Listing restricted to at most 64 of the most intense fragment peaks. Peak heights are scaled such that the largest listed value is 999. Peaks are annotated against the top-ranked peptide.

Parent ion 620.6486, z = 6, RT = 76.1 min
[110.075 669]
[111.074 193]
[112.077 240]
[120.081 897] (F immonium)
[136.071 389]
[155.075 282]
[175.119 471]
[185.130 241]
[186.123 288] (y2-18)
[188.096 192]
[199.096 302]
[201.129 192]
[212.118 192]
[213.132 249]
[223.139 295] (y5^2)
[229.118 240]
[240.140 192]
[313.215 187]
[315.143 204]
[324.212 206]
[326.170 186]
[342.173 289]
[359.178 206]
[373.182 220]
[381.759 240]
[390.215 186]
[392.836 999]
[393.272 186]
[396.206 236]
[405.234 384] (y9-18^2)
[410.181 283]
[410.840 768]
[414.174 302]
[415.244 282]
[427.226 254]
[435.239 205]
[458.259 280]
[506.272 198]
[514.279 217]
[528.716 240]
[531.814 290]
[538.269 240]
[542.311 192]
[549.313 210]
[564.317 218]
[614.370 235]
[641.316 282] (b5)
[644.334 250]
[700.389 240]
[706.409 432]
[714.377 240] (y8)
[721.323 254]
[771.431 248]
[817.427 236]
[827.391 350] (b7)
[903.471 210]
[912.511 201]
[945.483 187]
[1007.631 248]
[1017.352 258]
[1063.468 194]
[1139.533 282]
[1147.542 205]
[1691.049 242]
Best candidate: RFEHAADTQNFGEELGRHLEAGDVVILDGPLGAGK
Probability: 0.60
Alternatives: none in contention
Observed mass: 3717.848 Da

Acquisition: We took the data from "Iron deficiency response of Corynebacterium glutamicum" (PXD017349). This one is from Corynebacterium glutamicum ATCC 13032. Recorded for this sample: strain: ATCC 13032; genotype: wild type; material: cells; medium: glucose minimal medium; time: late exponential phase; treatment: regular iron; dose: 36 µM iron. enzyme=trypsin. Spectrometer: TripleTOF 6600.